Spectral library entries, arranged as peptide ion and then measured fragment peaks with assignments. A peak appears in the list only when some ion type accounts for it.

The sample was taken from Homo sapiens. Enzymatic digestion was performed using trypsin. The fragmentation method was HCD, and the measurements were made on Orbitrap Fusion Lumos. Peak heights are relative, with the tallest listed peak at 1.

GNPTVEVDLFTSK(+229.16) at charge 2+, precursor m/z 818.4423
155.045 : 0.05 b(2)-NH3
171.112 : 0.18 int(PT-CO)
172.071 : 0.08 b(2)
173.128 : 0.05 int(TV-CO)
181.097 : 0.41 int(PT-H2O)
183.113 : 0.05 int(TV-H2O)
199.107 : 0.22 int(PT)
201.123 : 0.07 int(TV)
229.117 : 0.13 int(VE)
230.169 : 0.28 cleaved tag
252.097 : 0.06 b(3)-NH3
280.165 : 0.24 int(PTV-H2O)
298.176 : 0.08 int(PTV)
326.136 : 0.04 int(EVD-H2O)
328.186 : 0.05 int(VEV)
344.144 : 0.05 int(EVD)
352.162 : 0.38 b(4)-H2O
353.145 : 0.10 b(4)-NH3
370.173 : 0.08 b(4)
376.276 : 0.36 y(1)
427.218 : 0.33 int(PTVE)
429.235 : 0.04 int(TVEV)
451.230 : 0.17 b(5)-H2O
452.215 : 0.10 b(5)-NH3
457.233 : 0.04 int(EVDL)
463.307 : 0.54 y(2)
469.242 : 0.05 b(5)
526.285 : 0.08 int(PTVEV)
546.346 : 0.05 y(3)-H2O
564.355 : 0.87 y(3)
580.275 : 0.05 b(6)-H2O
581.258 : 0.11 b(6)-NH3
598.281 : 0.09 b(6)
641.314 : 0.15 int(PTVEVD)
693.414 : 0.05 y(4)-H2O
711.424 : 0.94 y(4)
806.495 : 0.04 y(5)-H2O
824.508 : 0.62 y(5)
921.525 : 0.07 y(6)-H2O
939.535 : 1.00 y(6)
1038.603 : 0.59 y(7)
1149.638 : 0.14 y(8)-H2O
1167.644 : 0.82 y(8)
1266.712 : 0.25 y(9)
1367.757 : 0.09 y(10)
Match confidence: 0.99

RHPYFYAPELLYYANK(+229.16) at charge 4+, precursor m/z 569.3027
110.071 : 0.04 immonium H
120.081 : 0.06 immonium F
136.076 : 1.00 immonium Y
199.108 : 0.08 int(PE-CO)
207.113 : 0.06 int(YA-CO)
227.103 : 0.28 int(PE)
230.170 : 0.28 cleaved tag
235.109 : 0.03 int(YA)
294.168 : 0.08 b(2)
298.140 : 0.05 int(APE)
299.140 : 0.10 int(YY-CO)
327.135 : 0.02 int(YY)
340.187 : 0.22 int(PEL)
351.181 : 0.05 b(5)^2
376.277 : 0.30 y(1)
432.713 : 0.13 b(6)^2
453.270 : 0.02 int(PELL)
468.231 : 0.26 b(7)^2
490.320 : 0.51 y(2)
516.757 : 0.06 b(8)^2
554.286 : 0.08 b(4)
561.357 : 0.62 y(3)
581.279 : 0.39 b(9)^2
637.821 : 0.13 b(10)^2
673.359 : 0.03 a(5)
694.363 : 0.04 b(11)^2
701.354 : 0.15 b(5)
707.392 : 0.03 y(4)-NH3
724.421 : 0.35 y(4)
836.427 : 0.04 a(6)
864.417 : 0.17 b(6)
887.483 : 0.15 y(5)
907.458 : 0.15 a(7)
935.454 : 0.69 b(7)
1133.553 : 0.06 a(9)
1161.549 : 0.38 b(9)
1246.632 : 0.04 a(10)
1274.631 : 0.14 b(10)
1359.717 : 0.04 a(11)
1387.715 : 0.04 b(11)
Match confidence: 0.99

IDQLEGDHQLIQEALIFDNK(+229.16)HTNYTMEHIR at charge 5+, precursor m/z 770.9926
110.071 : 0.28 immonium H
175.118 : 0.31 y(1)
201.123 : 0.23 a(2)
229.117 : 0.17 b(2)
230.171 : 0.33 cleaved tag
244.093 : 0.44 int(DQ)
258.109 : 0.15 int(QE)
329.144 : 0.14 int(QEA)
357.177 : 0.23 b(3)
425.264 : 0.19 y(3)
591.643 : 0.14 y(12)^3
685.341 : 0.15 y(5)
716.705 : 0.20 y(15)^3
786.394 : 0.22 y(6)
821.434 : 0.28 y(11)-NH3^2
886.956 : 0.61 y(12)^2
944.474 : 0.41 y(13)^2
949.452 : 0.28 y(7)
1018.003 : 1.00 y(14)^2
1036.472 : 0.26 b(9)
1063.492 : 0.37 y(8)
1065.560 : 0.21 y(15)-H2O^2
1074.544 : 0.70 y(15)^2
1131.083 : 0.35 y(16)^2
1149.557 : 0.28 b(10)
1164.540 : 0.40 y(9)
1166.600 : 0.33 y(17)^2
1231.129 : 0.16 y(18)^2
1301.612 : 0.21 y(10)
Match confidence: 0.99

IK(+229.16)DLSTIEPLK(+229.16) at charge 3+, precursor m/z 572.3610
187.144 : 0.08 int(TI-CO)
197.128 : 0.03 int(TI-H2O)
201.123 : 0.09 int(LS)
215.138 : 0.05 int(TI)
230.170 : 0.51 cleaved tag
293.709 : 0.12 y(3)^2
376.276 : 0.61 y(1)
435.267 : 0.04 b(6)-H2O^2
471.348 : 0.06 b(2)
473.294 : 0.15 int(K(+229.16)D)
489.360 : 0.26 y(2)
558.377 : 0.03 a(3)
586.405 : 1.00 y(3)
697.440 : 0.15 y(4)-H2O
699.459 : 0.12 b(4)
715.451 : 0.23 y(4)
768.483 : 0.03 b(5)-H2O
786.490 : 0.08 b(5)
828.530 : 0.06 y(5)
859.544 : 0.04 a(6)
869.527 : 0.12 b(6)-H2O
887.539 : 0.16 b(6)
1000.623 : 0.03 b(7)
1129.661 : 0.06 b(8)
Match confidence: 0.85
Competing matches: LK(+229.16)DISTLEPLK(+229.16), probability 0.15